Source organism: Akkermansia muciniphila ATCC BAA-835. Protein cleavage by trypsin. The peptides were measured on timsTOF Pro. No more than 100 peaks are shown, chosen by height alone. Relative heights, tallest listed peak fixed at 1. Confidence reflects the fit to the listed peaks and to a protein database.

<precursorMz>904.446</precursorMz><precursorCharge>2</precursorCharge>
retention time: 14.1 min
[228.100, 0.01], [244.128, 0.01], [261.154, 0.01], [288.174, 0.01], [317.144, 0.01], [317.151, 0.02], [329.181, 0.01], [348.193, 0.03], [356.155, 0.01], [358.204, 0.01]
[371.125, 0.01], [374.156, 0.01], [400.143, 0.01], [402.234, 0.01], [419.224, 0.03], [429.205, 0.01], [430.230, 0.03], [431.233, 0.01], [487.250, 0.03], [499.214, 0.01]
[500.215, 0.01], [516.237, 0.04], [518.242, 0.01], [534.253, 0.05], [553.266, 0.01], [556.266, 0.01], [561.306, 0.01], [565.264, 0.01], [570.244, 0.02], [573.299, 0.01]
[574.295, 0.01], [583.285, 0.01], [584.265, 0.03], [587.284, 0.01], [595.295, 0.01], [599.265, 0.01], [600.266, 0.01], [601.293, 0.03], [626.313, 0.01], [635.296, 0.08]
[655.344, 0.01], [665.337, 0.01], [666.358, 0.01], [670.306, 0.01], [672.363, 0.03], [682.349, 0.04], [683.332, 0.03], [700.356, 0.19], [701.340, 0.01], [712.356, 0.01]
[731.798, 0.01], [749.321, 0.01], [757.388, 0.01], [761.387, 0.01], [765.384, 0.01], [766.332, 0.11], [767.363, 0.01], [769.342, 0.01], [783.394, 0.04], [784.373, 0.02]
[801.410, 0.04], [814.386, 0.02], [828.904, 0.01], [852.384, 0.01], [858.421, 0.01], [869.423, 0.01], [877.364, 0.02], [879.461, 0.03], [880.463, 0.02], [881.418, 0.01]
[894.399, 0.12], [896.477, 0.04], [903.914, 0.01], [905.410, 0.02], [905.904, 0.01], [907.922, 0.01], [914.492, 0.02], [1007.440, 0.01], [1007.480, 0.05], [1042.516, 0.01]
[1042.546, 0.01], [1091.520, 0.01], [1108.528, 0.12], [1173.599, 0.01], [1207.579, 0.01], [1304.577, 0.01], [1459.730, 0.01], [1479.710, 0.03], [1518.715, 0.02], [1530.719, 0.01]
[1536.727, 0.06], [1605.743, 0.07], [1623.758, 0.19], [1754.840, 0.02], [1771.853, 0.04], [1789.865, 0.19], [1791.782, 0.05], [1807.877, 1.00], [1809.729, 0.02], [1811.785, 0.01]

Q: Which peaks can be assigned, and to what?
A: 1807.877 parent, 1623.758 y16, 700.356 b8, 1108.528 y10, 894.399 y8, 766.332 y7, 635.296 y6, 1605.743 y16-H2O, 1536.727 y15, 534.253 y5, 1007.480 y9, 682.349 b8-H2O, 516.237 y5-H2O, 783.394 b9-H2O, 801.410 b9, 896.477 b10-H2O, 672.363 a8, 419.224 y4, 683.332 b8-NH3, 487.250 b6, 584.265 b7-NH3, 348.193 y3, 1479.710 y14, 430.230 b5, 601.293 b7, 914.492 b10, 784.373 b9-NH3, 1518.715 y15-H2O, 877.364 y8-NH3, 573.299 a7, 402.234 a5, 1042.546 b11, 431.233 b5 13C, 1207.579 y11, 261.154 y2, 1173.599 b12, 583.285 b7-H2O, 244.128 y2-NH3, 329.181 b4, 749.321 y7-NH3, 595.295 y11-H2O++, 1530.719 b16-NH3

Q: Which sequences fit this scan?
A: {"AISGTGNVTIQMTDASNK": "high"}

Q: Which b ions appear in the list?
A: b4, b5, b6, b7, b8, b9, b10, b11 and b12.

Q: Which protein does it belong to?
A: Outer membrane autotransporter barrel domain protein (Amuc_0687, B2UPY9), residues 68 to 85.

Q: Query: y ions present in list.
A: y2, y3, y4, y5, y6, y7, y8, y9, y10, y11, y14, y15 and y16.

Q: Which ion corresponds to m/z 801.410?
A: m/z 801.410 represents b9, namely the first 9 residues (AISGTGNVT), charge 1+.